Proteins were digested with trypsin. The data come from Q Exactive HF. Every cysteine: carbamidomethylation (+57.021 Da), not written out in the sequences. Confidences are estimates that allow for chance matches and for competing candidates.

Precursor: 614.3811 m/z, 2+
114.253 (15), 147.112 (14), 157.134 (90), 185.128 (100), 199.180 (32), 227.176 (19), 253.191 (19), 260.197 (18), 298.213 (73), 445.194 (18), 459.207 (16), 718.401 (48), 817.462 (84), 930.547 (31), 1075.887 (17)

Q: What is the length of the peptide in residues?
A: 11 residues long.

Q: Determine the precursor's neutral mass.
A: Evaluating 2 × (m/z − 1.00728) gives 1226.748 Da.

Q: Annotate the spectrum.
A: y1 = 147.11, a2 = 157.13, b2 = 185.13, LL-CO internal = 199.18, LL internal = 227.18, y2 = 260.20, b3 = 298.21, VTED internal = 445.19, TEDI internal = 459.21, y6 = 718.40, y7 = 817.46, y8 = 930.55

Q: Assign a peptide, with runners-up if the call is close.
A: ALLLVTEDILK, confident

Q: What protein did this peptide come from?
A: Glycine N-acyltransferase-like protein 1 (GLYATL1, Q969I3), residues 130 to 140.

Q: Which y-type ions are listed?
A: y1, y2, y6, y7 and y8.

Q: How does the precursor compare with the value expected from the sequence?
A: Referenced to the computed m/z of 614.3816, the error is -0.8 ppm.